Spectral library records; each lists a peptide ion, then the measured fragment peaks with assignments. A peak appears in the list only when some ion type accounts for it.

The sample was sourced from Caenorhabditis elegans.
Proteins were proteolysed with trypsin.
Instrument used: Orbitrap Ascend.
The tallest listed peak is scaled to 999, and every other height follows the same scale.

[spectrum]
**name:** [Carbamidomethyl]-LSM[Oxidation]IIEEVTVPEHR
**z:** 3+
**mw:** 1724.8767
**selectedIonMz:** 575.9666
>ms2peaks
110.071 (71) Imm-H
143.118 (340) a1
175.119 (125) y1
258.145 (58) b2
269.640 (214) y4++
312.177 (142) y2
387.169 (62) b3-H2O
405.180 (95) b3
518.264 (178) b4
538.273 (999) y4
548.276 (55) y9++
631.348 (163) b5
637.342 (172) y5
738.390 (411) y6
760.392 (130) b6
778.394 (67) y13++
837.459 (77) y7
889.433 (208) b7
966.503 (75) y8
1071.539 (82) b9-H2O
1095.540 (89) y9
1208.629 (48) y10
How sure: 90%

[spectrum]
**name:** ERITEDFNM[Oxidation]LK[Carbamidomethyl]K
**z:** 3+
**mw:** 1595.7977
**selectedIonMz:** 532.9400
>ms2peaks
120.081 (543) Imm-F
129.102 (89) y1-H2O
130.086 (89) y1-NH3
147.113 (129) y1
234.124 (522) internal FN-CO
262.119 (361) internal FN
286.151 (37) b2
332.229 (123) y2
353.700 (79) y5++
372.679 (41) b6++
427.233 (250) y6++
445.313 (119) y3
446.243 (86) internal M[Oxidation]LK[Carbamidomethyl]
482.272 (52) b4-H2O
489.924 (65) y11+++
500.287 (84) b4
511.607 (406) prec-CH4SO+++
526.938 (195) prec-H2O+++
527.268 (291) prec-NH3+++
528.349 (73) y4-CH4SO
576.754 (64) b9++
592.349 (172) y4
611.315 (42) b5-H2O
629.325 (162) b5
642.393 (87) y5-CH4SO
706.390 (189) y5
726.343 (103) b6-H2O
744.352 (999) b6
891.418 (202) b7
950.476 (42) y7-H2O
1005.467 (73) b8
1152.504 (42) b9
How sure: 90%